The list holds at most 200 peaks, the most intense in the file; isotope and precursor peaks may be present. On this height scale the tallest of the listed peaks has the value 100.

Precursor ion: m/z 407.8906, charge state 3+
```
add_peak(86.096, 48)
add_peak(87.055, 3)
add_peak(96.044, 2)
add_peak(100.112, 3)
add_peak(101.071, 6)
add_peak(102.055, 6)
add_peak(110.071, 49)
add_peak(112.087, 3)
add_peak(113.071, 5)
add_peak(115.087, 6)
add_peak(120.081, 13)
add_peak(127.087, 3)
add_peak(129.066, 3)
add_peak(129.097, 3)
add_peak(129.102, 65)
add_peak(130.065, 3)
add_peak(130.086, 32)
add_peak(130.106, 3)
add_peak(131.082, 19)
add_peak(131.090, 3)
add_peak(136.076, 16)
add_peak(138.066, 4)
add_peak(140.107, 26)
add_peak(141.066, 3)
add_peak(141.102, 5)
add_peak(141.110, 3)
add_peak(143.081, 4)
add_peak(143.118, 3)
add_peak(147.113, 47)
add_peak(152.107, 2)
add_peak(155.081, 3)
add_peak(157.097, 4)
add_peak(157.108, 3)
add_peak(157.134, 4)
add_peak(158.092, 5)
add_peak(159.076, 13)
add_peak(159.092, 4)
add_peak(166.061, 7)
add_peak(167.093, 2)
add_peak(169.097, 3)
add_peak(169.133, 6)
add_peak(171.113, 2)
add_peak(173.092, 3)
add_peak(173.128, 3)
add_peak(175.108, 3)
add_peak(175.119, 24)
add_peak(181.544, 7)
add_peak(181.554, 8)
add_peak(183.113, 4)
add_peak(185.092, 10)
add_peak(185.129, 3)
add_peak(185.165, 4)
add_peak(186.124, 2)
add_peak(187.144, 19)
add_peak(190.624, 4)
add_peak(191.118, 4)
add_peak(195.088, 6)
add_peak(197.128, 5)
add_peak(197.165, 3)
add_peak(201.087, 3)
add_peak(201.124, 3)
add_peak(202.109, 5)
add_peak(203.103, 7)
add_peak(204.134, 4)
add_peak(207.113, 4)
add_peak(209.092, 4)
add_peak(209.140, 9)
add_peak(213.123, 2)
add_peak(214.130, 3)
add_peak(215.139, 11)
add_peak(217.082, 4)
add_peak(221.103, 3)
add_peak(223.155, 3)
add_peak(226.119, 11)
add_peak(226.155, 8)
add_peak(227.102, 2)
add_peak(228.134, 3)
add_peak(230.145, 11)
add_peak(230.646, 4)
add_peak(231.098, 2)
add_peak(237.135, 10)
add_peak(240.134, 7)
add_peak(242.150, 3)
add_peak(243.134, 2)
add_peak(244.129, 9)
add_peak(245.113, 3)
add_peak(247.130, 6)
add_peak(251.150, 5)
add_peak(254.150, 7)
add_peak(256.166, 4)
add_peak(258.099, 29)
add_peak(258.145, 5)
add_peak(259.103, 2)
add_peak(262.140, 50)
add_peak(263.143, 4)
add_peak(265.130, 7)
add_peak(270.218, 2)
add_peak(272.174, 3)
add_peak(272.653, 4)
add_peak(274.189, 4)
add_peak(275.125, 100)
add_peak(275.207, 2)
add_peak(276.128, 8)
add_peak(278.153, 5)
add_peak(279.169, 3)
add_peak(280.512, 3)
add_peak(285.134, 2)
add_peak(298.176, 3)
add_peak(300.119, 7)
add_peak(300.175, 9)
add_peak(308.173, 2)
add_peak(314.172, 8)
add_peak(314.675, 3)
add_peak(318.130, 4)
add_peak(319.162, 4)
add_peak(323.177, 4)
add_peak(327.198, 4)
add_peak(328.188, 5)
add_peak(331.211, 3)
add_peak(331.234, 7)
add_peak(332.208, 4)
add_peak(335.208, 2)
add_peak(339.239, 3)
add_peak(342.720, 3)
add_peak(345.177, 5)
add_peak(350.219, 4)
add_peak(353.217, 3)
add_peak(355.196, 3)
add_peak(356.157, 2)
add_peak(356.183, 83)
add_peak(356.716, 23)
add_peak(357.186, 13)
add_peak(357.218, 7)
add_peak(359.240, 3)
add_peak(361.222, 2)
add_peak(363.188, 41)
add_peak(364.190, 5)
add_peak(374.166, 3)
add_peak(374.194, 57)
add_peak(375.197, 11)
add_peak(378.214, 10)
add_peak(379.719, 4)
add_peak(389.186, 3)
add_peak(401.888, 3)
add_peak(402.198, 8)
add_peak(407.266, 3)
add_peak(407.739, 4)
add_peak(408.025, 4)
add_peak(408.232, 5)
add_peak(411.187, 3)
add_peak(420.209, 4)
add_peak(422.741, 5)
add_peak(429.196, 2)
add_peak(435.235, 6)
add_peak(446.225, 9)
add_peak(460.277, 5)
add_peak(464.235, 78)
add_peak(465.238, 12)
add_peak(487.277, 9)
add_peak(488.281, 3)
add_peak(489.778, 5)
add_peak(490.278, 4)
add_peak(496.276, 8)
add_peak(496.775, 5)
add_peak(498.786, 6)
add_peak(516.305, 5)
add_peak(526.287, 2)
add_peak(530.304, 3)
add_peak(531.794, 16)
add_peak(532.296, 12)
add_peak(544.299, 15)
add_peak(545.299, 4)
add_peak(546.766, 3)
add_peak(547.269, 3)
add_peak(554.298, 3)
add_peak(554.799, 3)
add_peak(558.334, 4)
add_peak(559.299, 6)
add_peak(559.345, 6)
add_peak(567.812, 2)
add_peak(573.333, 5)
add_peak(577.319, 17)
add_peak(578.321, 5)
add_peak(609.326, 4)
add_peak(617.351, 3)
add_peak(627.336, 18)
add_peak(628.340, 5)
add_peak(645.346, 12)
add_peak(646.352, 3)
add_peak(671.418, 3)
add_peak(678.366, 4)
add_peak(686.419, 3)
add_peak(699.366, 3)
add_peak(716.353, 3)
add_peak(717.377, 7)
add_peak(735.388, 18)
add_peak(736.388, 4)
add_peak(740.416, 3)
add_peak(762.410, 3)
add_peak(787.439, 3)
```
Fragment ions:
y1 +K 147.113
y2 +D 262.140
y3 +T 363.188
y4 +T 464.235
y5 +I 577.319
y6 +T 678.366
y7 +G 735.388
b2 +HH 275.125
b2++ 138.066
b3 +V 374.194
b4 +L 487.277
b5 +G 544.299
b5++ 272.653
b6 +T 645.346
b6++ 323.177
b7++ +I 379.719
y1-H2O 129.102
y1-NH3 130.086
y2-H2O 244.129
y2-NH3 245.113
y3-H2O 345.177
y3-H2O++ 173.092
y4-H2O 446.225
y7-H2O 717.377
b3-H2O 356.183
b5-H2O 526.287
b6-H2O 627.336
b6-H2O++ 314.172
b7-H2O 740.416
a2 247.130
a5 516.305
a6 617.351
prec-H2O+++ 401.888
GT-CO internal 131.082
GT-H2O internal 141.066
LG-CO internal 143.118
GT internal 159.076
LG internal 171.113
TT-CO internal 175.108
TT-H2O internal 185.092
TI-CO internal 187.144
TI-H2O internal 197.128
TT internal 203.103
HV-CO internal 209.140
TI internal 215.139
TD internal 217.082
HV internal 237.135
TTD-H2O internal 300.119
TTD internal 318.130
HVL internal 350.219
immonium L/I 86.096
immonium H 110.071
y1-H2O 13C 130.106
y1-NH3 13C 131.090
y2 13C 263.143
b2 13C 276.128
b6-H2O++ 13C 314.675
b3-H2O 13C 357.186
y3 13C 364.190
b3 13C 375.197
y4 13C 465.238
b4 13C 488.281
b5 13C 545.299
y5 13C 578.321
b6-H2O 13C 628.340
b6 13C 646.352
y7 13C 736.388
Possible sequences:
- HHVLGTITTDK (0.99)
Modified residues: none
Molecular formula: C53H88N16O17
Calculated monoisotopic mass: 1220.6513 Da
Intensity explained: 61%
Cleavages seen: 9 of 10
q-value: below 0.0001
Neutral mass: 1220.650 Da
Order not fixed by the main ion series: none

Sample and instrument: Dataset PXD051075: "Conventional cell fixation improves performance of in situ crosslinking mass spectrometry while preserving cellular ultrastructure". Organisms in this study: Escherichia coli and Homo sapiens. Conditions of this sample: strain: A549; material: cells; treatment: no fixation; dose: 1 mM labeling reagent; time: 30 min labeling; medium: Ham's F-12K with 10% FBS. Enzymatic digestion was performed using trypsin. Tandem mass spectra were obtained on Orbitrap Eclipse by means of HCD fragmentation.